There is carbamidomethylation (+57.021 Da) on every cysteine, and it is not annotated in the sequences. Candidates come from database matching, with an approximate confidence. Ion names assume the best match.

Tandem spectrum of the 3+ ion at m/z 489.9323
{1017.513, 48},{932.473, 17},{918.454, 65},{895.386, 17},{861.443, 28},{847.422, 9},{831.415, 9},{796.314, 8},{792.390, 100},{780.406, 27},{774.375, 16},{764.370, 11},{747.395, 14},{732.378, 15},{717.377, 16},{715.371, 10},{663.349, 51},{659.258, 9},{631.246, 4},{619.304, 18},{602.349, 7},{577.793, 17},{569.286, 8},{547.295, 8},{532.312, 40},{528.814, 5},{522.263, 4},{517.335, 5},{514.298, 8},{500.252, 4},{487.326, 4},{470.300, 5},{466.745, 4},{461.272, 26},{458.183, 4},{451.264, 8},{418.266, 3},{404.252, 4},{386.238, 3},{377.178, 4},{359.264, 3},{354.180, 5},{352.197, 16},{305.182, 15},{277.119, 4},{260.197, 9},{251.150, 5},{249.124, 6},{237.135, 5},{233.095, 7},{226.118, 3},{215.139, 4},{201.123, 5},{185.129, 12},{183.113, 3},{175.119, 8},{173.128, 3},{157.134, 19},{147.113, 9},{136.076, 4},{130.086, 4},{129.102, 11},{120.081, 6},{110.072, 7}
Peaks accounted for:
| m/z | ion |
|---|---|
| 147.11 | y1 |
| 260.20 | y2 |
| 359.26 | y3 |
| 487.33 | y4 |
| 602.35 | y5 |
| 717.38 | y6 |
| 831.42 | y7 |
| 918.45 | y8 |
| 1017.51 | y9 |
| 577.79 | y10²⁺ |
| 201.12 | b2 |
| 451.26 | b4 |
| 129.10 | y1-H2O |
| 130.09 | y1-NH3 |
| 470.30 | y4-NH3 |
| 500.25 | y9-H2O²⁺ |
| 569.29 | y10-NH3²⁺ |
| 183.11 | b2-H2O |
| 173.13 | a2 |
| 352.20 | TLH internal |
| 110.07 | immonium H |
Candidate: VTLHVSNDDQVIK
ID confidence: 0.99
Precursor mass error: +1.5 ppm
Intensity explained: 32%
Backbone bonds with an ion: 11 of 12
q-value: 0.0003
Probably mixed in: MEFEANKELSDR (3+), giving y1 175.12, y3 377.18, y5 619.30, y6 747.40, y7 861.44, y8 932.47

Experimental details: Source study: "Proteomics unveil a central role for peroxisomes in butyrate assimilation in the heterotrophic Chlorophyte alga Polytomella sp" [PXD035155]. The sample comes from Polytomella sp. SAG 198.80. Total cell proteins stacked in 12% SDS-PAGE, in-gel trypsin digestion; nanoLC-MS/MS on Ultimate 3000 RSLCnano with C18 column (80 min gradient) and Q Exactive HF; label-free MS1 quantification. Conditions of this sample: strain: SAG 198.80; material: cells; medium: HBP medium with butyrate (1 gC/L); time: exponential growth phase. Cleaved with trypsin. Spectrometer: Q Exactive HF.